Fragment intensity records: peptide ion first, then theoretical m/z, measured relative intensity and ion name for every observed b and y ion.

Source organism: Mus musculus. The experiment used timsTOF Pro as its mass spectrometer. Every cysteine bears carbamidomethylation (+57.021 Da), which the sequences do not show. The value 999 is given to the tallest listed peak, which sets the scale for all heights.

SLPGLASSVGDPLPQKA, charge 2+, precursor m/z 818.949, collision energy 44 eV
355.198 594 b4
443.261 999 y4
468.282 261 b5
539.319 171 b6
556.345 603 y5
626.351 198 b7
653.398 243 y6
713.383 414 b8
768.425 891 y7
825.446 225 y8
924.515 261 y9
984.500 414 b11
1011.547 180 y10
1098.579 459 y11

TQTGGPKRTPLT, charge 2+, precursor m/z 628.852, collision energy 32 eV
330.202 726 y3
331.161 741 b3
445.204 454 b5
587.351 833 y5
670.352 741 b7
812.499 818 y7
826.453 439 b8
869.520 999 y8
926.542 757 y9
927.501 787 b9
1027.589 333 y10

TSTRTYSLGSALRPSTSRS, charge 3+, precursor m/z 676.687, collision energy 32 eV
317.661 156 y6(2+)
450.231 402 y4
527.762 779 b10(2+)
537.263 765 y5
547.283 791 b5
634.315 675 y6
659.857 337 y13(2+)
697.873 999 b13(2+)
741.389 739 y14(2+)
789.915 506 b15(2+)
797.379 779 b7
840.439 947 b16(2+)
869.963 545 y16(2+)
883.955 558 b17(2+)
910.463 337 b8
1054.516 156 b10

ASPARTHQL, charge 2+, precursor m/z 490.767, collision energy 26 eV
397.219 688 y3
498.267 869 y4
584.315 934 b6
654.368 675 y5
721.374 739 b7
725.405 999 y6
822.458 779 y7
909.490 493 y8

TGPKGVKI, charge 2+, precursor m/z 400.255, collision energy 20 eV
359.265 500 y3
384.224 999 b4
416.287 830 y4
441.246 532 b5
540.314 548 b6
544.382 411 y5
641.434 830 y6
668.409 781 b7
698.456 491 y7

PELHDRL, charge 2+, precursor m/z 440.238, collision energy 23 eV
340.187 425 b3
403.230 999 y3
477.246 543 b4
540.289 936 y4
592.273 480 b5
653.373 897 y5
782.416 976 y6